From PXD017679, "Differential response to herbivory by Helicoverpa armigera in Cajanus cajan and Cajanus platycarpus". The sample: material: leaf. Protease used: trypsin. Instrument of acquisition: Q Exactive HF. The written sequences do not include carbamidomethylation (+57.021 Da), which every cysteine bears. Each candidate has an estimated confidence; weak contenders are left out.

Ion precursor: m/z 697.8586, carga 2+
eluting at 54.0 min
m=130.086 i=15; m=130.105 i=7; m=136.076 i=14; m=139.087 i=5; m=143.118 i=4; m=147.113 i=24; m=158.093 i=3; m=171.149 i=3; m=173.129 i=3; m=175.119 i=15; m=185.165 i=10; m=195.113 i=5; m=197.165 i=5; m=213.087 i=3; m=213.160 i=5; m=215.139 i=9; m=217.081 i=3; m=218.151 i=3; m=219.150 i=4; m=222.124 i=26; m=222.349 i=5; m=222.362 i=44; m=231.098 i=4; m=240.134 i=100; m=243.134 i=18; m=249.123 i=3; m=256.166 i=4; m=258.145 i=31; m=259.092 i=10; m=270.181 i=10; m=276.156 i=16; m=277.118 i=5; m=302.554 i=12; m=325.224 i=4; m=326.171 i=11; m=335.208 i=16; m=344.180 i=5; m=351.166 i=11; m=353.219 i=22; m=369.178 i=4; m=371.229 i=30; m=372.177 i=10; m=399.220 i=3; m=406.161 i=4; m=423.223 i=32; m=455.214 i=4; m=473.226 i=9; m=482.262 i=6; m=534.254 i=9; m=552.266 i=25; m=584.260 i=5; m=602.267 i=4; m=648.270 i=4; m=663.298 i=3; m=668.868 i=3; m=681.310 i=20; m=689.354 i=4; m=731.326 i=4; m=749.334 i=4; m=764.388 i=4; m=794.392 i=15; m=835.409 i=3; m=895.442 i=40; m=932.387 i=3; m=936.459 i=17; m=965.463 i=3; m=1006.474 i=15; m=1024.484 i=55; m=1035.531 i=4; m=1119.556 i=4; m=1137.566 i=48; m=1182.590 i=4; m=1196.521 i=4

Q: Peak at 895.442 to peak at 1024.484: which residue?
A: The spacing of 129.042 matches glutamate (E), whose residue mass is 129.043.

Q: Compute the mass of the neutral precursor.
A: 1393.703 Da = 2 × (m/z − 1.00728).

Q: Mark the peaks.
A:
- b2-H2O, 240.134
- y8, 1024.484
- y9, 1137.566
- y7, 895.442
- y3, 423.223
- b2, 258.145
- b3, 371.229
- y4, 552.266
- y1, 147.113
- b3-H2O, 353.219
- y5, 681.310
- internal-IE, 243.134
- y2, 276.156
- y6, 794.392
- y8-H2O, 1006.474
- y1-NH3, 130.086
- internal-IET-H2O, 326.171
- internal-EE, 259.092
- internal-IEE, 372.177
- internal-TI, 215.139
- internal-ETIE, 473.226
- y4-H2O, 534.254
- b4-H2O, 482.262
- internal-EF, 277.118
- internal-IET, 344.180
- internal-EEF, 406.161
- b9, 1119.556
- internal-ET, 231.098
- internal-ET-H2O, 213.087
- y5-H2O, 663.298
- internal-EF-CO, 249.123

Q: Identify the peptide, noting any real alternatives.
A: EKIETIEEFEK
Probability: 99%

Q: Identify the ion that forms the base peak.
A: The peak at m/z 240.134 comes from b2-H2O, that is, the first 2 residues (EK), charge 1+ after loss of water.

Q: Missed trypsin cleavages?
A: Missed cleavages: 1; C-terminal to K2.

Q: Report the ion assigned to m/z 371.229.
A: Assignment for m/z 371.229: b3, i.e. the first 3 residues (EKI), charge 1+.

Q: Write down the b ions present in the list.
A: b2, b3 and b9.